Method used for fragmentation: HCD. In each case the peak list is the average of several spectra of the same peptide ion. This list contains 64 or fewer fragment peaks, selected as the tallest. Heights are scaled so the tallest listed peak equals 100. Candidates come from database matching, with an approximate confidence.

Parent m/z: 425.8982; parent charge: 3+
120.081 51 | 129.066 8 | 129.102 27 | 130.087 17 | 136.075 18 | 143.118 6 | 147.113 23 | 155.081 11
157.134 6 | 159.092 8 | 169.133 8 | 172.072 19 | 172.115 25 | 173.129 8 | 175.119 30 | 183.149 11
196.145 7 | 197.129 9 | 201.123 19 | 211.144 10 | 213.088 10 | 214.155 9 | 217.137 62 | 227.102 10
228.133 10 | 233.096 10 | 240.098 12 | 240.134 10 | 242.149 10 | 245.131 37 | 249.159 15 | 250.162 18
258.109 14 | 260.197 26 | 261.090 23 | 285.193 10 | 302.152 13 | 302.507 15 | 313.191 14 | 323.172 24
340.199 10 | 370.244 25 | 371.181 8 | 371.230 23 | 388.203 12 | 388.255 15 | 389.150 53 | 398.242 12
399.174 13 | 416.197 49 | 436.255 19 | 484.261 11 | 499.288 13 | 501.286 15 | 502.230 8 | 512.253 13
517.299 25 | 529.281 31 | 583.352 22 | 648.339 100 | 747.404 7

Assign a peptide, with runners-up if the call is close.
MIGNLVMEQLK
Posterior probability: 99%

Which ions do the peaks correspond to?
147.113  y1
260.197  y2
388.255  y3
517.299  y4
648.339  y5
747.404  y6
245.131  b2
302.152  b3
416.197  b4
529.281  b5
129.102  y1-H2O
130.087  y1-NH3
370.244  y3-H2O
371.230  y3-NH3
499.288  y4-H2O
399.174  b4-NH3
512.253  b5-NH3
217.137  a2
388.203  a4
501.286  a5
172.072  internal-GN
214.155  internal-QL-CO
228.133  internal-NL
233.096  internal-ME-CO
240.098  internal-EQ-H2O
242.149  internal-QL
258.109  internal-EQ
261.090  internal-ME
389.150  internal-MEQ
398.242  internal-IGNL
502.230  internal-MEQL

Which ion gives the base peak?
The identity of the m/z 648.339 peak is y5: the last 5 residues (MEQLK), charge 1+.

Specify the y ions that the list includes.
y1, y2, y3, y4, y5 and y6.

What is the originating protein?
Transcriptional repressor NrdR (nrdR, P0A8D0), residues 107 to 117.